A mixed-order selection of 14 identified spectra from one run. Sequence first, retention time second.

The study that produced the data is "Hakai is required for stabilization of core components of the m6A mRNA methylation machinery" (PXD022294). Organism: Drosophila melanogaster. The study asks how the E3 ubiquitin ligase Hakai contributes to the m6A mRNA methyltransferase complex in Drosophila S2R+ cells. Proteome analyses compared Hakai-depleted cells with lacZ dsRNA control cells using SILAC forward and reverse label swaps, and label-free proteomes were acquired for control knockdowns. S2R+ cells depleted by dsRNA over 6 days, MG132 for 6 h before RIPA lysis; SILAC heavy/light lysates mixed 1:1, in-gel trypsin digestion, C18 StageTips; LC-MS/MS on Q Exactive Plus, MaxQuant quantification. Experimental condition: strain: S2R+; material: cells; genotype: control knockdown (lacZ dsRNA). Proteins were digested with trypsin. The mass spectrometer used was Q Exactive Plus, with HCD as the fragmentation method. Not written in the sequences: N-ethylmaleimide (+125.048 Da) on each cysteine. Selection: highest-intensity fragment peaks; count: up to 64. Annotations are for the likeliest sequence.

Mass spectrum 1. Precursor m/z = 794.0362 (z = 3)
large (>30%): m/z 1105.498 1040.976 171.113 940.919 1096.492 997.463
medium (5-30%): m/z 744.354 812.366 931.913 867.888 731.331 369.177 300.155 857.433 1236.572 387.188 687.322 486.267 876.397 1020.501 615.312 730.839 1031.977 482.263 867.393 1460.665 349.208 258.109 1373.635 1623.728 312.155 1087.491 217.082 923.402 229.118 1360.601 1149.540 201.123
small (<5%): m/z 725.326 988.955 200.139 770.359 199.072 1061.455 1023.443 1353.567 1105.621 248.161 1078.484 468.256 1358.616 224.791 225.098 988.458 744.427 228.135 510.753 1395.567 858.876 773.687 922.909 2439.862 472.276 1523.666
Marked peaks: 248.16 is y2 +TK | 349.21 is y3 +T | 486.27 is y4 +H | 615.31 is y5 +E | 744.35 is y6 +E | 857.43 is y7 +I | 1020.50 is y8 +Y | 510.75 is y8++ | 1149.54 is y9 +E | 1236.57 is y10 +S | 1373.64 is y11 +H | 687.32 is y11++ | 1460.67 is y12 +S | 730.84 is y12++ | 1623.73 is y13 +Y | 812.37 is y13++ | 876.40 is y14++ +Q | 940.92 is y15++ +E | 997.46 is y16++ +I | 1040.98 is y17++ +S | 1105.50 is y18++ +E | 770.36 is y19+++ +V | 171.11 is b2 +AV | 300.16 is b3 +E | 387.19 is b4 +S | 1360.60 is b12 | 1523.67 is b13 +Y | 468.26 is y4-H2O | 867.39 is y14-H2O++ | 867.89 is y14-NH3++ | 931.91 is y15-H2O++ | 988.46 is y16-H2O++ | 988.96 is y16-NH3++ | 1031.98 is y17-H2O++ | 1096.49 is y18-H2O++ | 369.18 is b4-H2O | 482.26 is b5-H2O | 199.07 is internal ES-H2O | 201.12 is internal SI | 217.08 is internal ES | 225.10 is internal SH | 229.12 is internal VE | 258.11 is internal EQ
Sequence: AVESIEQYSHSEYIEEHTTK (0.99)
Recorded at 104.7 min

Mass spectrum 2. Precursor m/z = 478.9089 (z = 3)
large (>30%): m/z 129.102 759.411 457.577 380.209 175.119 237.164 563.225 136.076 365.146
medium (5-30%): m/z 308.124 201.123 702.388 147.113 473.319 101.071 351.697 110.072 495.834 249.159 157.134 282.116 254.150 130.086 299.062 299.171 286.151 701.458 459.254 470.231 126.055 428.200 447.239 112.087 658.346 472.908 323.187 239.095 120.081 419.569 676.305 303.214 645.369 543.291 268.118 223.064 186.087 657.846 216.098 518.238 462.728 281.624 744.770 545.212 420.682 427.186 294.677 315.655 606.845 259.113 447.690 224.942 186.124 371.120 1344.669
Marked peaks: 175.12 is y1 +R | 303.21 is y2 +K | 473.32 is y4 +GI | 237.16 is y4++ | 294.68 is y5++ +D | 645.37 is y6 +G | 323.19 is y6++ | 702.39 is y7 +G | 351.70 is y7++ | 759.41 is y8 +G | 380.21 is y8++ | 563.23 is b5 | 282.12 is b5++ | 676.31 is b6 +I | 545.21 is b5-H2O | 457.58 is p-CH4SO+++ | 472.91 is p-H2O+++ | 112.09 is immonium R-NH3
Sequence: DRM(ox)GSIGGGDGIKR (0.99)
Recorded at 32.0 min

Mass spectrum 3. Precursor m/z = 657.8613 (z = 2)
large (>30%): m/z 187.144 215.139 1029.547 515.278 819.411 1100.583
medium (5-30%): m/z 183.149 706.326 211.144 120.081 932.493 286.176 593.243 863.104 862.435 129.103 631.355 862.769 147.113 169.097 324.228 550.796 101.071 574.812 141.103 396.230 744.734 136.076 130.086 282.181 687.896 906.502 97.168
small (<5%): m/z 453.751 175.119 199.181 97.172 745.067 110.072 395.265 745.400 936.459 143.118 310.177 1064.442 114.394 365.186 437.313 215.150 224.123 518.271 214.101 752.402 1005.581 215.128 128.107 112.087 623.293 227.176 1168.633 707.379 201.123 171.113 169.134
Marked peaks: 147.11 is y1 +K | 365.19 is y3 +SM | 593.24 is y4 +C | 706.33 is y5 +I | 819.41 is y6 +L | 932.49 is y7 +I | 1029.55 is y8 +P | 515.28 is y8++ | 1100.58 is y9 +A | 550.80 is y9++ | 215.14 is b2 +TL | 286.18 is b3 +A | 129.10 is y1-H2O | 130.09 is y1-NH3 | 187.14 is a2 | 141.10 is internal AP-CO | 169.10 is internal AP | 183.15 is internal PI-CO | 199.18 is internal IL-CO | 211.14 is internal PI | 227.18 is internal IL | 282.18 is internal LAP | 324.23 is internal PIL | 395.27 is internal LAPI | 437.31 is internal PILI | 752.40 is internal PILICS
Sequence: TLAPILICSMK (0.99)
Recorded at 193.7 min

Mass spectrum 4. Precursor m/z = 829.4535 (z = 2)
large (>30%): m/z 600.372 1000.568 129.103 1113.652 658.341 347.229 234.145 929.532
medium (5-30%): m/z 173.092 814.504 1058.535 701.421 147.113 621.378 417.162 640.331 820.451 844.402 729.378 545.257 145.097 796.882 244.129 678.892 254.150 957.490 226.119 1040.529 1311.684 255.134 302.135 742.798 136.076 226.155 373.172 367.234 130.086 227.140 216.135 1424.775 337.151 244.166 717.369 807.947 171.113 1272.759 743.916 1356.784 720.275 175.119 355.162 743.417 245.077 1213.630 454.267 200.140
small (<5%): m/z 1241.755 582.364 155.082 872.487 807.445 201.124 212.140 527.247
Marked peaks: 147.11 is y1 +K | 234.15 is y2 +S | 347.23 is y3 +L | 600.37 is y6 +PGV | 701.42 is y7 +T | 814.50 is y8 +L | 929.53 is y9 +D | 1000.57 is y10 +A | 1113.65 is y11 +L | 1241.76 is y12 +K | 621.38 is y12++ | 1356.78 is y13 +D | 678.89 is y13++ | 743.42 is y14++ +E | 173.09 is b2 +TA | 302.14 is b3 +E | 417.16 is b4 +D | 545.26 is b5 +K | 658.34 is b6 +L | 729.38 is b7 +A | 844.40 is b8 +D | 957.49 is b9 +L | 1058.54 is b10 +T | 1311.68 is b13 +PGV | 1424.78 is b14 +L | 129.10 is y1-H2O | 130.09 is y1-NH3 | 216.14 is y2-H2O | 582.36 is y6-H2O | 155.08 is b2-H2O | 527.25 is b5-H2O | 640.33 is b6-H2O | 1040.53 is b10-H2O | 145.10 is a2 | 820.45 is p-H2O++ | 201.12 is internal LS | 244.13 is internal DK | 245.08 is internal ED | 254.15 is internal PGV | 355.16 is internal EDK-H2O | 367.23 is internal PGVL | 373.17 is internal EDK | 454.27 is internal PGVLS | 743.92 is y14++ 13C
Sequence: TAEDKLADLTPGVLSK (0.99)
Recorded at 131.4 min

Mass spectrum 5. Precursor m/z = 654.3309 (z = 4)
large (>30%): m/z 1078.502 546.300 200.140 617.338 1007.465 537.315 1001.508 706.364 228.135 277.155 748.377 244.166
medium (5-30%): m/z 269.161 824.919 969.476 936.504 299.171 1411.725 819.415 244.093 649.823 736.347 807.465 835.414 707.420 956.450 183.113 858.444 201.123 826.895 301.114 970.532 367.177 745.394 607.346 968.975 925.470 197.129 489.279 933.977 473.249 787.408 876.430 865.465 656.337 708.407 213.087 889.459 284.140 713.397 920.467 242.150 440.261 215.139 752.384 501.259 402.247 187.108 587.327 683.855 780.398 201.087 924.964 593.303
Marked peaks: 402.25 is y4 | 489.28 is y5 +S | 546.30 is y6 +G | 617.34 is y7 +A | 748.38 is y8 +M | 819.42 is y9 +A | 920.47 is y10 +T | 201.12 is b2 +LS | 708.41 is b6 | 269.16 is b7+++ +P | 649.82 is b11++ | 1411.73 is b12 +L | 706.36 is b12++ | 933.98 is b16++ | 593.30 is y12-H2O++ | 1001.51 is y19-H2O++ | 183.11 is b2-H2O | 889.46 is b15-H2O++ | 924.96 is b16-H2O++ | 925.47 is b16-NH3++ | 228.14 is internal AGV
Sequence: LSHEKLPSYENLPWTAMAGSAGVR (0.99)
Recorded at 165.8 min

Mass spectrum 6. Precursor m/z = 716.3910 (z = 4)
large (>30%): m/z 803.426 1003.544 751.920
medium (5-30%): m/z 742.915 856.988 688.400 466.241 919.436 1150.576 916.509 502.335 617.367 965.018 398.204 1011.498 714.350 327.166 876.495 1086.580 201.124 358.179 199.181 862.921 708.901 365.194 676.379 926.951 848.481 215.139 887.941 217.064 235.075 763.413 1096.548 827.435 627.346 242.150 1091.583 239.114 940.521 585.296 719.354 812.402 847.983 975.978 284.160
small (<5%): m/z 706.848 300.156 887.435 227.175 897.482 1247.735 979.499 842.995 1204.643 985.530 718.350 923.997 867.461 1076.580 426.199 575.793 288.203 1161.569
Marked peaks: 288.20 is y2 +IR | 502.34 is y4 +TL | 617.37 is y5 +D | 688.40 is y6 +A | 803.43 is y7 +D | 916.51 is y8 +I | 1003.54 is y9 +S | 1150.58 is y10 +M(ox) | 575.79 is y10++ | 365.19 is b3 +NLH | 466.24 is b4 +T | 676.38 is b6 +PL | 763.41 is b7 +S | 876.50 is b8 +I | 1091.58 is b10 +TN | 751.92 is b14++ | 856.99 is b16++ +PI | 985.53 is y9-H2O | 1086.58 is y10-CH4SO | 742.92 is b14-H2O++ | 847.98 is b16-H2O++ | 848.48 is b16-NH3++ | 965.02 is b18-H2O++ | 199.18 is internal LI-CO | 201.12 is internal LS | 215.14 is internal IT | 217.06 is internal M(ox)S-H2O | 227.18 is internal LI | 235.08 is internal M(ox)S | 239.11 is internal HT | 284.16 is internal PVS | 300.16 is internal IDA | 358.18 is internal PIM(ox)
Sequence: NLHTPLSITNKPVSPIM(ox)SIDADTLIR (0.99)
Recorded at 176.6 min

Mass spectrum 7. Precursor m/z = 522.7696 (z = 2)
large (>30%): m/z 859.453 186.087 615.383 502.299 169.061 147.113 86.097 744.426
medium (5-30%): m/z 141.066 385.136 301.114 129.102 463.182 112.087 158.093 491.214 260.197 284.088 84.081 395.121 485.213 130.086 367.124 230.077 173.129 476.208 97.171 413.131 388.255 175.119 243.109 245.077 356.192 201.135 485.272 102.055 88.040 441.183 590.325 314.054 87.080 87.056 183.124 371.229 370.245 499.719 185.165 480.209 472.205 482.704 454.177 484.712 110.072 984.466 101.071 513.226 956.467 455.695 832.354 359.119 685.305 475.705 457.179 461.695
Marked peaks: 147.11 is y1 +K | 260.20 is y2 +L | 388.26 is y3 +Q | 502.30 is y4 +N | 615.38 is y5 +L | 744.43 is y6 +E | 859.45 is y7 +D | 186.09 is b2 +AN | 301.11 is b3 +D | 129.10 is y1-H2O | 130.09 is y1-NH3 | 370.25 is y3-H2O | 371.23 is y3-NH3 | 485.27 is y4-NH3 | 956.47 is y8-NH3 | 169.06 is b2-NH3 | 284.09 is b3-NH3 | 413.13 is b4-NH3 | 158.09 is a2 | 230.08 is internal ND | 243.11 is internal NQ | 245.08 is internal DE | 356.19 is internal LNQ | 359.12 is internal NDE | 472.21 is internal NDEL | 84.08 is immonium K-NH3 | 86.10 is immonium L/I | 87.06 is immonium N | 88.04 is immonium D | 101.07 is immonium Q | 102.06 is immonium E
Sequence: ANDELNQLK (0.99)
Recorded at 64.6 min

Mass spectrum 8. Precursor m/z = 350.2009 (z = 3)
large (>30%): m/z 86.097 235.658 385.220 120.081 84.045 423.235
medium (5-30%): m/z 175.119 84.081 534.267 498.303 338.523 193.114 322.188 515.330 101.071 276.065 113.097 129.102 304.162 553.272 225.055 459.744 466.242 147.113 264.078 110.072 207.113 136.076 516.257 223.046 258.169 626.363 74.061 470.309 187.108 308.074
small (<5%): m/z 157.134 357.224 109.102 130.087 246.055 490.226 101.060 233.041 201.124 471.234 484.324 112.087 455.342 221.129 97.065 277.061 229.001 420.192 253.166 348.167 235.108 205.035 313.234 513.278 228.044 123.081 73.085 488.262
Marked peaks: 175.12 is y1 +R | 322.19 is y2 +F | 423.24 is y3 +T | 385.22 is b3 +LRD | 193.11 is b3++ | 498.30 is b4 +L | 626.36 is b5 +Q | 534.27 is y4-NH3 | 459.74 is y7-NH3++ | 253.17 is b2-NH3 | 357.22 is a3 | 470.31 is a4 | 513.28 is internal RDLQ | 74.06 is immonium T | 84.05 is immonium Q-NH3 | 86.10 is immonium L/I | 101.07 is immonium Q | 112.09 is immonium R-NH3 | 120.08 is immonium F
Sequence: LRDLQTFR (0.99)
Recorded at 72.1 min

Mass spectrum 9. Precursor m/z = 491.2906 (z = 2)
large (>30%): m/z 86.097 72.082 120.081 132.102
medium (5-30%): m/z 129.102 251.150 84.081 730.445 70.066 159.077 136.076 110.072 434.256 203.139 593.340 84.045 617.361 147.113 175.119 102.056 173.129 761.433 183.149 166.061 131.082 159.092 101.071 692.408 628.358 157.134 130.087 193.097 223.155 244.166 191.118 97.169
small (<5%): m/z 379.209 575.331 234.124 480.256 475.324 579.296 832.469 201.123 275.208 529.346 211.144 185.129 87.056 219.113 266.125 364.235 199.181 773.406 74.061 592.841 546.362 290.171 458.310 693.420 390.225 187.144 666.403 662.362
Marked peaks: 132.10 is y1 +L | 203.14 is y2 +A | 290.17 is y3 +S | 251.15 is b2 +LH | 379.21 is b3 +Q | 480.26 is b4 +T | 593.34 is b5 +L | 692.41 is b6 +V | 390.23 is b7++ +S | 185.13 is y2-H2O | 575.33 is b5-H2O | 761.43 is b7-H2O | 832.47 is b8-H2O | 223.16 is a2 | 131.08 is internal SA-CO | 159.08 is internal SA | 266.13 is internal HQ | 72.08 is immonium V | 74.06 is immonium T | 84.05 is immonium Q-NH3 | 86.10 is immonium L/I | 101.07 is immonium Q | 110.07 is immonium H
Sequence: LHQTLVSAL (0.99)
Recorded at 115.2 min

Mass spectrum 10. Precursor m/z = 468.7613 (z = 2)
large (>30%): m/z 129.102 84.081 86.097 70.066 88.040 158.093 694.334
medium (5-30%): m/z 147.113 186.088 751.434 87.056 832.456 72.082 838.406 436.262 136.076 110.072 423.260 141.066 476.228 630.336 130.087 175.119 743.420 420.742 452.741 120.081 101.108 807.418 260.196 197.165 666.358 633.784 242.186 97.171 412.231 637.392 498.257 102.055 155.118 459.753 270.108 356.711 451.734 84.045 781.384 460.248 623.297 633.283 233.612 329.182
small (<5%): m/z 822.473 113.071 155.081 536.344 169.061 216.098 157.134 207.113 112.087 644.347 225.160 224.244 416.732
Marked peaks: 147.11 is y1 +K | 260.20 is y2 +L | 423.26 is y3 +Y | 536.34 is y4 +I | 637.39 is y5 +T | 751.43 is y6 +N | 822.47 is y7 +A | 186.09 is b2 +NA | 129.10 is y1-H2O | 130.09 is y1-NH3 | 242.19 is y2-H2O | 169.06 is b2-NH3 | 87.06 is a1 | 158.09 is a2 | 459.75 is p-H2O++ | 460.25 is p-NH3++ | 329.18 is internal NTI | 84.08 is immonium K-NH3 | 86.10 is immonium L/I | 101.11 is immonium K | 136.08 is immonium Y
Sequence: NANTIYLK (0.99)
Recorded at 66.5 min

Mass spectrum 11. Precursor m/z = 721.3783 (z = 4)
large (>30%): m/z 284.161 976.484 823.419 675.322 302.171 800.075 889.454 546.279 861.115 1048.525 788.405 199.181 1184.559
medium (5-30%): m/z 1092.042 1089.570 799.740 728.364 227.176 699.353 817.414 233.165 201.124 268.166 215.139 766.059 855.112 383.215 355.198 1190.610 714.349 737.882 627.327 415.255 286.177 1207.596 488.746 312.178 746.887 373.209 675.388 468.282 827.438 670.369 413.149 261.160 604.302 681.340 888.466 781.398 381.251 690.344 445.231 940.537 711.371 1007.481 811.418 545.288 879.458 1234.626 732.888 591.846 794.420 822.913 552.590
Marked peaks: 312.18 is y2 +HR | 383.22 is y3 +A | 546.28 is y4 +Y | 675.32 is y5 +E | 788.41 is y6 +L | 889.45 is y7 +T | 445.23 is y7++ | 976.48 is y8 +S | 488.75 is y8++ | 1089.57 is y9 +L | 545.29 is y9++ | 1190.61 is y10 +T | 781.40 is y13++ +IEE | 1048.53 is y18++ | 699.35 is y18+++ | 1092.04 is y19++ +S | 728.36 is y19+++ | 766.06 is y20+++ +I | 799.74 is y21+++ +T | 1234.63 is y22++ +A | 823.42 is y22+++ | 861.12 is y23+++ +I | 302.17 is b3 +TSI | 415.26 is b4 +I | 284.16 is b3-H2O | 468.28 is b5-H2O | 888.47 is b17-H2O++ | 199.18 is internal II-CO | 201.12 is internal SI | 215.14 is internal TI | 227.18 is internal II | 268.17 is internal IAT-H2O | 286.18 is internal IAT | 355.20 is internal ISPG | 373.21 is internal ATIS | 800.08 is y21+++ 13C
Sequence: TSIIATISPGHKDIEETLSTLEYAHR (0.99)
Recorded at 180.6 min

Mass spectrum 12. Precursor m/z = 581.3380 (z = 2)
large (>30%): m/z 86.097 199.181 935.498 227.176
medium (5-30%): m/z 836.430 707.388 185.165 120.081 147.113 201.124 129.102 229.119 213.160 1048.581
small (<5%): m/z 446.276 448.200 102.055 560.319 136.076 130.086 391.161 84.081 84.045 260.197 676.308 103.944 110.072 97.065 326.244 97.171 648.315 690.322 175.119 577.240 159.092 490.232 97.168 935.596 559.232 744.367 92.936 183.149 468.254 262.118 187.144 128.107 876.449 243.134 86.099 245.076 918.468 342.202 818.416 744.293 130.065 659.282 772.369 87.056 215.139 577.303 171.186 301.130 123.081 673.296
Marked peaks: 147.11 is y1 +K | 260.20 is y2 +L | 446.28 is y3 +W | 560.32 is y4 +N | 707.39 is y5 +F | 836.43 is y6 +E | 935.50 is y7 +V | 468.25 is y7++ | 1048.58 is y8 +L | 227.18 is b2 +LL | 326.24 is b3 +V | 129.10 is y1-H2O | 130.09 is y1-NH3 | 818.42 is y6-H2O | 918.47 is y7-NH3 | 199.18 is a2 | 185.17 is internal LV-CO | 201.12 is internal VE-CO | 213.16 is internal LV | 229.12 is internal VE | 262.12 is internal FN | 301.13 is internal NW | 342.20 is internal LVE | 391.16 is internal EFN | 448.20 is internal FNW | 490.23 is internal VEFN | 577.24 is internal EFNW | 84.05 is immonium E-H2O | 84.08 is immonium K-NH3 | 86.10 is immonium L/I | 87.06 is immonium N | 102.06 is immonium E | 120.08 is immonium F | 159.09 is immonium W
Sequence: LLVEFNWLK (0.99)
Recorded at 206.4 min

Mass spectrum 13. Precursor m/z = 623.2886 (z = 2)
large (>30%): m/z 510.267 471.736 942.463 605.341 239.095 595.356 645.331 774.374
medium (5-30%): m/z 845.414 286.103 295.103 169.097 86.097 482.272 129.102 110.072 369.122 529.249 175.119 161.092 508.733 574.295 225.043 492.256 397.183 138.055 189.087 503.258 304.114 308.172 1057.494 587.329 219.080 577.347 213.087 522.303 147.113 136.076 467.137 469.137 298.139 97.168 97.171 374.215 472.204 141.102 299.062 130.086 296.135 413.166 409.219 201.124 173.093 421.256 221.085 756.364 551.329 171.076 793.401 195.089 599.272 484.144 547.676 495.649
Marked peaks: 175.12 is y1 +R | 374.22 is y3 +QA | 503.26 is y4 +E | 574.30 is y5 +A | 645.33 is y6 +A | 774.37 is y7 +E | 845.41 is y8 +A | 942.46 is y9 +P | 471.74 is y9++ | 1057.49 is y10 +D | 529.25 is y10++ | 189.09 is b2 +TS | 304.11 is b3 +D | 472.20 is b5 +PA | 756.36 is y7-H2O | 171.08 is b2-H2O | 286.10 is b3-H2O | 161.09 is a2 | 298.14 is internal PAE | 413.17 is internal DPAE
Sequence: TSDPAEAAEQAR (0.99)
Recorded at 49.9 min

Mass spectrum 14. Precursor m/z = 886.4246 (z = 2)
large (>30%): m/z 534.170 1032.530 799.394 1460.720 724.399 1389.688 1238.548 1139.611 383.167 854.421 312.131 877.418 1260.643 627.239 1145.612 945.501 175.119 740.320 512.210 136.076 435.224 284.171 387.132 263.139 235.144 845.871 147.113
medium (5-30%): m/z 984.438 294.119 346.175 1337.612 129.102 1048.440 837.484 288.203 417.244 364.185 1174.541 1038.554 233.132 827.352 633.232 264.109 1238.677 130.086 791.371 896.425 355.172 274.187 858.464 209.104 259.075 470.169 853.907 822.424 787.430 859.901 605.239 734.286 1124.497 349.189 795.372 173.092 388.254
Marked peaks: 175.12 is y1 +R | 288.20 is y2 +L | 417.24 is y3 +E | 787.43 is y6 +EQI | 858.46 is y7 +A | 945.50 is y8 +S | 1032.53 is y9 +S | 1145.61 is y10 +L | 1260.64 is y11 +D | 1389.69 is y12 +E | 1460.72 is y13 +A | 799.39 is y14++ +H | 312.13 is b3 +SSH | 383.17 is b4 +A | 512.21 is b5 +E | 627.24 is b6 +D | 740.32 is b7 +L | 827.35 is b8 +S | 294.12 is b3-H2O | 355.17 is a4 | 877.42 is p-H2O++ | 209.10 is internal HA
Sequence: SSHAEDLSSAEQIELR (0.99)
Likely interfering peptide: VYTAVNNNTGELMAM(ox)K (2+, m/z 886.42): 147.11 is y1 | 263.14 is b2 | 364.19 is b3 | 435.22 is b4 | 795.37 is y7 | 896.43 is y8 | 1238.55 is y11 | 1337.61 is y12
Recorded at 101.7 min